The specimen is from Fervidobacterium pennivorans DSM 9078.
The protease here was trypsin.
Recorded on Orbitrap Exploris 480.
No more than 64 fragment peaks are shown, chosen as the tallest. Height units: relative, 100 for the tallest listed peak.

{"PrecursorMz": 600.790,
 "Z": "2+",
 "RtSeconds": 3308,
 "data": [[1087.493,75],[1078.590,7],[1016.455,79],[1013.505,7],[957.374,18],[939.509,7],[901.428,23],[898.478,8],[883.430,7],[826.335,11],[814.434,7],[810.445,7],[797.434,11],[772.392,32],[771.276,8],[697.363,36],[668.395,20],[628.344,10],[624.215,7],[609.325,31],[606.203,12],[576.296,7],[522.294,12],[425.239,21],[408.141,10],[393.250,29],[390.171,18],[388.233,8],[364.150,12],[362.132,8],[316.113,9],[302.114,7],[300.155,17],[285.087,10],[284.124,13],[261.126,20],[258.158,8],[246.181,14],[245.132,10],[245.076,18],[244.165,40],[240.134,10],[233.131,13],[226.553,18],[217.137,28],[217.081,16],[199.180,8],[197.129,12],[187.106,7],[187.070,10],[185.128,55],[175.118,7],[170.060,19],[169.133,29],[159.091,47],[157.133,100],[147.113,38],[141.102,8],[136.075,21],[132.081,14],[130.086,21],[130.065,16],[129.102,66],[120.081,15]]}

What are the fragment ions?
120.081 imm(F); 129.102 y1-H2O+; 130.086 y1-NH3+; 136.075 imm(Y); 147.113 y1+; 157.133 a2+; 185.128 b2+; 187.070 internal AD; 217.081 internal SE; 245.076 internal DE; 246.181 y2+; 300.155 b3+; 316.113 internal ADE; 364.150 internal SEF; 393.250 y3+; 408.141 internal DEY; 522.294 y4+; 609.325 y5+; 772.392 y6+; 901.428 y7+; 1016.455 y8+; 1087.493 y9+

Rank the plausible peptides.
  IADEYSEFVK [0.99]

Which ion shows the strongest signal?
That peak, m/z 157.133, is a2+: the first 2 residues (IA), charge 1+, minus CO.

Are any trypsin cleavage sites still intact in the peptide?
There are none.